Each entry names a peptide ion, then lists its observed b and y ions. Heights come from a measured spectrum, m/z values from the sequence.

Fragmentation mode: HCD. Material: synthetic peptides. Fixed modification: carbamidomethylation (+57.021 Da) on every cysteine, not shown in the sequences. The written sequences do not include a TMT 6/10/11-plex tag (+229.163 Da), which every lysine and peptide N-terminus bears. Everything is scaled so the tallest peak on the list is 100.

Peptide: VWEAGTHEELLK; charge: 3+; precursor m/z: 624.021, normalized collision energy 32
329.239 9 b1
376.276 48 y1
489.360 64 y2
499.298 30 y6++
505.766 44 b7++
515.318 4 b2
549.821 3 y7++
570.288 67 b8++
578.332 2 y8++
602.444 46 y3
613.851 12 y9++
634.809 100 b9++
644.361 18 b3
678.372 2 y10++
691.351 42 b10++
715.398 8 b4
731.486 58 y4
747.893 8 b11++
771.412 8 y11++
772.419 17 b5
860.529 48 y5
873.467 51 b6
997.588 4 y6
1010.526 4 b7
1155.657 1 y8

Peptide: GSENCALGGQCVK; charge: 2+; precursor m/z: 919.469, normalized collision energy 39
287.192 23 b1
374.224 21 b2
376.276 100 y1
475.344 25 y2
503.266 32 b3
617.309 25 b4
635.375 29 y3
763.433 8 y4
777.340 33 b5
848.377 40 b6
877.476 43 y6
961.461 26 b7
990.560 16 y7
1018.482 13 b8
1061.598 10 y8
1075.504 9 b9
1203.562 9 b10
1221.628 5 y9
1363.593 5 b11
1462.662 2 b12

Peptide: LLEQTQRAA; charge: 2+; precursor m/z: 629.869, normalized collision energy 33
161.092 12 y2
317.193 8 y3
343.254 76 b1
445.252 7 y4
456.338 38 b2
546.299 10 y5
549.827 100 b7++
585.381 61 b3
674.358 40 y6
713.440 38 b4
803.401 24 y7
814.487 22 b5
916.485 46 y8
942.546 12 b6

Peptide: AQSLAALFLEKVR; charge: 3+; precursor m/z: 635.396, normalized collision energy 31
175.119 100 y1
301.207 31 b1
316.226 35 y3++
510.824 35 y6++
516.298 31 b3
567.366 19 y7++
602.884 88 y8++
629.382 65 b4
700.419 42 b5
738.461 27 y11++
771.456 85 b6
802.490 65 y12++
816.000 31 b11++
865.534 88 b12++
884.540 54 b7
1020.640 42 y6
1031.609 27 b8

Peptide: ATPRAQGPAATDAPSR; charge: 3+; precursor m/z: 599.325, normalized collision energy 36
175.119 11 y1
301.207 3 b1
328.208 4 b4++
359.204 5 y3
363.727 1 b5++
402.255 6 b2
427.756 2 b6++
430.241 69 y4
443.225 3 y9++
456.267 3 b7++
540.312 4 b9++
545.268 3 y5
575.830 5 b10++
626.354 4 b11++
646.315 6 y6
683.867 100 b12++
697.860 4 y14++
717.353 6 y7
719.386 20 b13++
748.384 3 y15++
767.912 1 b14++
788.390 4 y8
811.428 6 b15++
885.442 7 y9
942.464 8 y10
1070.522 1 y11
1141.560 3 y12

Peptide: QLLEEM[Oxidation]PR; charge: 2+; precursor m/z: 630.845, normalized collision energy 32
175.119 16 y1
272.172 31 y2
358.229 75 b1
419.207 18 y3
471.313 47 b2
548.250 23 y4
584.397 43 b3
677.292 9 y5
713.440 79 b4
790.376 14 y6
842.482 100 b5
903.460 23 y7
989.518 30 b6

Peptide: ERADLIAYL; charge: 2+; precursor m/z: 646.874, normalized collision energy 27
295.165 29 y2
351.193 29 b4++
464.277 29 b6++
499.795 57 b7++
581.327 100 b8++
998.583 14 b7